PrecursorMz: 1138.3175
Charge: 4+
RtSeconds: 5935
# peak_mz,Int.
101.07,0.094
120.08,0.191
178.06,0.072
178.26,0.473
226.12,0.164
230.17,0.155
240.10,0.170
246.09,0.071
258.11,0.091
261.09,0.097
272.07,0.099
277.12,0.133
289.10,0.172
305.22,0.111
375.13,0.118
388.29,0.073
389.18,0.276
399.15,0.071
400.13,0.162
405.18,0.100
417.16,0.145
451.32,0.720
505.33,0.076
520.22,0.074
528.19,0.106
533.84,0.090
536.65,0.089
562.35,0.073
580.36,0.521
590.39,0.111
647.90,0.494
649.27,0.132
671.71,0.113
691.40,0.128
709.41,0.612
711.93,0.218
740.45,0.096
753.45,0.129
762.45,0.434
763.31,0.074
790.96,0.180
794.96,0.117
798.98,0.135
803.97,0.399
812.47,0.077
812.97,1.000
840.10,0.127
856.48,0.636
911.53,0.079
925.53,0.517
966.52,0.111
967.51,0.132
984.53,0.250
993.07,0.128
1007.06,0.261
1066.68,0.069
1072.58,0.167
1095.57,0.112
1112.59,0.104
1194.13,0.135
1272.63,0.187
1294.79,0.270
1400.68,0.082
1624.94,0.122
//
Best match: (+304.21)-SLK(+304.21)ELDQTTPQYMENMEQVFEQC(+57.02)QQFEEK(+304.21)
Chance of being right: 0.99
Mods: a TMTpro tag on the N-terminus, a TMTpro tag on K3, carbamidomethylation on C23 and a TMTpro tag on K29; Calculated monoisotopic mass: 4549.2273 Da; Mass error: +3.0 ppm; Cleavages seen: 19 of 28; From protein: Protein kinase C and casein kinase substrate in neurons protein 2 (Pacsin2, Q9WVE8); Precursor neutral mass: 4549.241 Da
Peak identities: 101.07 Imm-Q, 120.08 Imm-F, 226.12 internal-PQ, 240.10 internal-EQ-H2O, 246.09 internal-NM, 258.11 internal-EQ, 261.09 internal-ME, 277.12 internal-FE, 289.10 internal-QC(+57.02), 305.22 cleaved tag, 375.13 internal-MEN, 389.18 internal-PQY, 405.18 internal-FEQ, 417.16 internal-QC(+57.02)Q, 451.32 y1, 505.33 b2, 520.22 internal-PQYM, 533.84 b4^2, 562.35 y2-H2O, 580.36 y2, 590.39 b5^2, 647.90 b6^2, 649.27 internal-PQYME, 691.40 y3-H2O, 709.41 y3, 711.93 b7^2, 753.45 b8-H2O^2, 762.45 b8^2, 763.31 internal-PQYMEN, 803.97 b9-H2O^2, 812.97 b9^2, 856.48 y4, 925.53 b11^2, 966.52 y5-H2O, 967.51 y5-NH3, 984.53 y5, 1007.06 b12^2, 1066.68 b4, 1072.58 b13^2, 1095.57 y6-NH3, 1112.59 y6, 1194.13 b15^2, 1272.63 y7, 1294.79 b6, 1400.68 y8, 1624.94 b9

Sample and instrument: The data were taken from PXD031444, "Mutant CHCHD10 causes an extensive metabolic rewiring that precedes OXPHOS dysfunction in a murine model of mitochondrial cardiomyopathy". The specimen is from Mus musculus. Conditions of this sample: material: heart. Protease: trypsin. These are HCD spectra acquired on Orbitrap Fusion Lumos.